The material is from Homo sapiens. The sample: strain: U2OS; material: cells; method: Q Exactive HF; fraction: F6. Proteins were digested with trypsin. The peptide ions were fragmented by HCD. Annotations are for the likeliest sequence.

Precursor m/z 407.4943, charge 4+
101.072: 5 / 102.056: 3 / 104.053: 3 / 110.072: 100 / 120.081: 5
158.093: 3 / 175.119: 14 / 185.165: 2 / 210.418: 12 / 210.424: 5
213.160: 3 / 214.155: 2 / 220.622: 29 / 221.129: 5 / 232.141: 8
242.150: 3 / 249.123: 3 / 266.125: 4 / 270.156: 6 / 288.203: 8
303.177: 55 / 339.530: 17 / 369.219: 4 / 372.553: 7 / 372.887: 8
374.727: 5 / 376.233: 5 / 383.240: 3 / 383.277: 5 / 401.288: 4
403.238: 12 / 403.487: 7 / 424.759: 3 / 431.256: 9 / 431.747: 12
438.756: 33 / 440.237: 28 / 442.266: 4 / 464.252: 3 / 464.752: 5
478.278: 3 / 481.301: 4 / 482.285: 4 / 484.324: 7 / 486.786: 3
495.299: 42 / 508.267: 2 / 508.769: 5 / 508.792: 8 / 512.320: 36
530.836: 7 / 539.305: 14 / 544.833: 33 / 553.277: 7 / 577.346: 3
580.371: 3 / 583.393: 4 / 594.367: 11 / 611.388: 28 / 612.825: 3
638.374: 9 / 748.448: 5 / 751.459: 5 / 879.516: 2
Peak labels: 175.119 y1 | 232.141 y2 | 303.177 y3 | 440.237 y4 | 220.622 y4++ | 539.305 y5 | 270.156 y5++ | 638.374 y6 | 751.459 y7 | 376.233 y7++ | 879.516 y8 | 508.792 y9++ | 339.530 y9+++ | 372.553 y10+++ | 383.277 b3 | 512.320 b4 | 611.388 b5 | 748.448 b6 | 374.727 b6++ | 438.756 b7++ | 495.299 b8++ | 544.833 b9++ | 594.367 b10++ | 442.266 b11+++ | 158.093 y1-NH3 | 431.747 y8-NH3++ | 486.786 b8-NH3++ | 484.324 a4 | 583.393 a5 | 403.238 p-NH3++++ | 185.165 LV-CO internal | 213.160 LV internal | 214.155 QL-CO internal | 242.150 QL internal | 266.125 HQ internal | 478.278 VHQL internal | 101.072 imm(Q) | 102.056 imm(E) | 110.072 imm(H) | 372.887 y10+++ 13C | 403.487 p-NH3++++ 13C
Peptide: RLLEVHQLVVHAGR
Posterior probability: 99%
Could also be: none close
Mods: none
Theoretical neutral mass: 1625.9478 Da
Backbone bonds with an ion: 11 of 13
Protein match: Zinc finger protein 574 (ZNF574, Q6ZN55)
Residues: 620-633